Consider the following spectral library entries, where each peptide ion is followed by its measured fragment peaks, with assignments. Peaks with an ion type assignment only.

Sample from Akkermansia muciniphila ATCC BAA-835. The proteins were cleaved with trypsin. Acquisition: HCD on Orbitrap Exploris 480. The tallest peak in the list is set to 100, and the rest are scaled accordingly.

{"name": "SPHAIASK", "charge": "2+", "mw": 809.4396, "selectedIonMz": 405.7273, "mass": [101.1071,110.0713,129.1022,130.0861,147.1127,157.0970,185.0928,234.1446,304.1401,305.1823,313.6845,362.2112,396.7211,418.2677,489.3063,626.3651,664.3367], "relInt": [6,25,100,29,47,8,7,33,8,7,61,20,14,4,17,20,6], "annotation": ["imm(K)","imm(H)","y1-H2O+","y1-NH3+","y1+","a2+","b2+","y2+","b3-H2O+","y3+","y6++","y7++","p-H2O++","y4+","y5+","y6+","b7+"]}
Reliability: very strong, 99%

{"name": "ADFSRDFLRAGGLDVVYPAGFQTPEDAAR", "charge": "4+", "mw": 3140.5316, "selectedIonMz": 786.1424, "mass": [101.0710,120.0808,136.0756,141.1022,169.0971,175.1191,226.1188,317.1934,329.6616,380.1864,432.2204,435.2086,501.2452,561.2621,621.2999,630.3046,658.3157,711.8326,759.3640,761.3761,810.9109,860.4464,869.4128,870.4033,887.4214,941.9770,1026.0256,1026.5223,1034.4911,1054.5378,1091.5137,1128.0745,1162.5513,1192.0985,1259.6024], "relInt": [8,30,48,7,8,6,14,11,17,5,7,5,8,5,9,29,72,7,39,52,46,89,6,10,20,100,14,21,7,40,19,14,10,4,18], "annotation": ["imm(Q)","imm(F)","imm(Y)","internal PA-CO","internal PA","y1+","internal PAG","y3+","y6++","y7++","y4+","y8-H2O++","internal PAGFQ","y5+","y12-H2O++","y12++","y6+","y13++","y7+","b14++","b15++","b16++","y8-H2O+","y8-NH3+","y8+","b17++","b19++","b19++ 13C","y9+","b20++","y10+","b21++","y11+","b22++","y12+"]}
Reliability: very strong, 99%

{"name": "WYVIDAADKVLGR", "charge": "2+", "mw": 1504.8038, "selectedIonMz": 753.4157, "mass": [136.0757,159.0917,175.1192,232.1412,235.1443,263.1390,322.1554,345.2246,350.1504,415.2510,444.2929,449.2186,472.7637,529.3046,572.3892,578.8383,687.4166,744.8984,758.4536,829.4901,927.4987,944.5175,1057.6011,1156.6699,1319.7323], "relInt": [14,25,10,5,5,6,88,8,97,6,7,40,6,20,29,38,15,21,26,47,6,94,100,85,14], "annotation": ["imm(Y)","imm(W)","y1+","y2+","internal YV-CO","internal YV","a2+","y3+","b2+","y8++","y4+","b3+","y9++","y10++","y5+","y11++","y6+","p-NH3++","y7+","y8+","y9-NH3+","y9+","y10+","y11+","y12+"]}
Reliability: strong, 90%